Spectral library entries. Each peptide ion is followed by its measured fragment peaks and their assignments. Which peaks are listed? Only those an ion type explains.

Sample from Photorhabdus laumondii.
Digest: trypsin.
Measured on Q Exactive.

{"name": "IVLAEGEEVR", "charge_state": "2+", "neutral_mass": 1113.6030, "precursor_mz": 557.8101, "mass": [84.0452, 86.0972, 102.0556, 157.1338, 173.0926, 175.1192, 185.1296, 185.1652, 201.0873, 213.1601, 258.1094, 274.1878, 284.1966, 314.1716, 326.2441, 397.2821, 403.2304, 451.7329, 532.2751, 548.8032, 589.2953, 700.3322, 718.3368, 789.3744, 885.4360, 902.4595, 1001.5245], "RelativeIntensity": [3, 95, 2, 12, 3, 11, 15, 100, 4, 78, 1, 10, 4, 5, 10, 2, 2, 3, 2, 5, 30, 4, 32, 56, 2, 91, 10], "ann": ["immonium E-H2O", "immonium L/I", "immonium E", "int(LA-CO)", "int(AE-CO)", "y1", "int(LA)", "a2", "int(AE)", "b2", "int(AEG)", "y2", "int(VLA)", "int(LAE)", "b3", "b4", "y3", "y8++", "y4", "parent-H2O++", "y5", "y6-H2O", "y6", "y7", "y8-NH3", "y8", "y9"]}
Confidence: 99%

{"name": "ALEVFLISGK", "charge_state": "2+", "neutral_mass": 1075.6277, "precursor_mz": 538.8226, "mass": [84.0450, 84.0815, 86.0972, 102.0556, 120.0811, 129.1025, 130.0865, 147.1130, 157.1338, 173.1283, 183.1132, 185.1287, 187.1080, 199.1805, 201.1236, 204.1346, 215.1392, 227.1764, 229.1182, 233.1661, 243.1341, 247.1444, 261.1595, 291.1664, 314.1715, 332.7043, 342.2020, 358.1759, 360.2290, 374.2430, 376.1869, 385.2444, 404.2508, 413.2403, 461.2804, 489.2712, 517.3358, 664.4037, 763.4719, 874.5037, 892.5147], "RelativeIntensity": [4, 4, 82, 8, 18, 9, 2, 6, 100, 1, 4, 56, 2, 3, 9, 8, 5, 3, 5, 3, 7, 3, 7, 31, 20, 2, 2, 4, 5, 2, 8, 2, 20, 2, 3, 8, 13, 29, 22, 4, 32], "ann": ["immonium E-H2O", "immonium K-NH3", "immonium L/I", "immonium E", "immonium F", "y1-H2O", "y1-NH3", "y1", "a2", "int(IS-CO)", "int(IS-H2O)", "b2", "y2-NH3", "int(LI-CO)", "int(IS)", "y2", "int(LE-CO)", "int(LI)", "int(EV)", "int(FL-CO)", "int(LE)", "int(VF)", "int(FL)", "y3", "b3", "y6++", "int(LEV)", "int(EVF-H2O)", "int(VFL)", "int(FLI)", "int(EVF)", "a4", "y4", "b4", "int(FLIS)", "int(LEVF)", "y5", "y6", "y7", "y8-H2O", "y8"]}
Confidence: 99%

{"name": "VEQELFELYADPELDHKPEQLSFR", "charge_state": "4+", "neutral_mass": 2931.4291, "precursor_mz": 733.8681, "mass": [201.1234, 215.1392, 227.1027, 229.1184, 240.0980, 243.1337, 249.1220, 249.1586, 258.1084, 266.1610, 277.1170, 277.1525, 350.1346, 357.1766, 371.1924, 390.2025, 455.2136, 486.2199, 532.6112, 570.9531, 571.3083, 592.2695, 599.3036, 650.3680, 685.3656, 720.3677, 746.3730, 749.8867, 789.4115, 789.9078, 798.4131, 855.9257, 875.4153, 876.4560, 891.4449, 972.9768, 988.4995, 1004.5554, 1029.5203, 1094.0425, 1094.5427, 1141.6124, 1167.5767, 1256.6372], "RelativeIntensity": [22, 8, 6, 18, 8, 6, 6, 6, 15, 6, 18, 4, 7, 8, 7, 12, 9, 9, 22, 5, 16, 5, 8, 4, 10, 14, 6, 5, 6, 9, 100, 24, 14, 55, 39, 38, 8, 11, 18, 8, 12, 17, 5, 6], "ann": ["a2", "int(EL-CO)", "int(PE)", "b2", "int(EQ-H2O)", "int(EL)", "int(FE-CO)", "int(LY-CO)", "int(EQ)", "int(HK)", "int(FE)", "int(LY)", "int(YAD)", "b3", "int(QEL)", "y6++", "int(DPEL)", "b4", "y13+++", "y14+++", "y9++", "int(PELDH)", "b5", "y5", "y11++", "int(PELDHK)", "b6", "y12++", "y13-H2O++", "y13-H2O++ isotope", "y13++", "y14++", "b7", "y7", "y15++", "y16++", "b8", "y8", "y17++", "y18++", "y18++ isotope", "y9", "y19++", "y10"]}
Confidence: 99%

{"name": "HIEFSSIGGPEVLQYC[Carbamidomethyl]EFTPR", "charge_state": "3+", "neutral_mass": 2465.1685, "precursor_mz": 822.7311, "mass": [175.1190, 199.1079, 223.1554, 227.1028, 242.1501, 251.1503, 255.1455, 272.1718, 284.1242, 290.0803, 326.1710, 341.1462, 362.1833, 373.2195, 380.1930, 383.1934, 436.2204, 453.1449, 499.2596, 513.2571, 520.2889, 527.2603, 541.7408, 568.7728, 577.7781, 596.2831, 614.2939, 627.3123, 649.3303, 683.3181, 701.3271, 769.8717, 786.4163, 796.3997, 809.3613, 814.4096, 853.4196, 871.4308, 900.4590, 910.4448, 928.4523, 972.4249, 1082.4730, 1083.4596, 1100.4839, 1154.5492, 1213.5687, 1225.6265, 1253.6174, 1312.6351, 1366.7052, 1494.7616, 1495.7659], "RelativeIntensity": [11, 10, 10, 50, 13, 16, 6, 58, 17, 5, 14, 17, 5, 37, 6, 4, 5, 4, 6, 12, 22, 9, 9, 6, 19, 4, 9, 13, 21, 15, 17, 5, 6, 28, 59, 29, 5, 31, 5, 7, 64, 100, 7, 20, 77, 58, 58, 5, 31, 13, 14, 8, 8], "ann": ["y1", "int(TP)", "a2", "int(PE)", "int(LQ)", "b2", "y2-NH3", "y2", "int(GPE)", "int(C[Carbamidomethyl]E)", "int(PEV)", "int(GGPE)", "b3-H2O", "y3", "b3", "int(GPEV)", "b8++", "int(YC[Carbamidomethyl]E)", "a4", "b10++", "y4", "b4", "y8-H2O++", "b11-H2O++", "b11++", "b5-H2O", "b5", "b12++", "y5", "b6-H2O", "b6", "y12++", "a7", "b7-H2O", "y6", "b7", "b8-H2O", "b8", "a9", "b9-H2O", "b9", "y7", "y8-H2O", "y8-NH3", "y8", "b11", "y9", "a12", "b12", "y10", "b13", "b14", "b14 isotope"]}
Confidence: 99%

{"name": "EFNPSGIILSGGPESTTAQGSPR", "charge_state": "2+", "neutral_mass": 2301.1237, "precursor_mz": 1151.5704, "mass": [212.1031, 242.1135, 249.1233, 259.1076, 272.1716, 277.1182, 355.1976, 359.2043, 373.1495, 391.1610, 416.2251, 468.2819, 544.2849, 557.2347, 581.3653, 614.2569, 615.2435, 615.3226, 632.2662, 699.3471, 716.3690, 717.3606, 727.3401, 728.3286, 745.3513, 817.4155, 840.4251, 841.4142, 858.4362, 904.4484, 947.4868, 947.9874, 954.5008, 956.4928, 971.5193, 1058.5518, 1130.5442, 1187.5654, 1244.5883, 1313.6134, 1331.6204, 1426.6941, 1427.6875, 1444.7040, 1557.7888, 1670.8755, 1727.8962, 1814.9329, 1911.9857], "RelativeIntensity": [3, 6, 4, 4, 18, 6, 20, 5, 10, 10, 19, 19, 12, 4, 13, 9, 5, 7, 8, 4, 9, 9, 13, 17, 32, 8, 6, 9, 21, 12, 4, 5, 4, 31, 9, 5, 30, 32, 69, 4, 100, 3, 4, 81, 65, 8, 14, 5, 8], "ann": ["int(NP)", "int(PSG)", "a2", "b2-H2O", "y2", "b2", "int(PSGI)", "y3", "b3-H2O", "b3", "y4", "int(PSGII)", "y5", "b5-H2O", "int(PSGIIL)", "b6-H2O", "b6-NH3", "y6", "b6", "y7-NH3", "y7", "a7", "b7-H2O", "b7-NH3", "b7", "y8", "b8-H2O", "b8-NH3", "b8", "y9", "y20-H2O++", "y20-NH3++", "b9-NH3", "y20++", "b9", "b10", "y11", "y12", "y13", "y14-H2O", "y14", "y15-H2O", "y15-NH3", "y15", "y16", "y17", "y18", "y19", "y20"]}
Confidence: 99%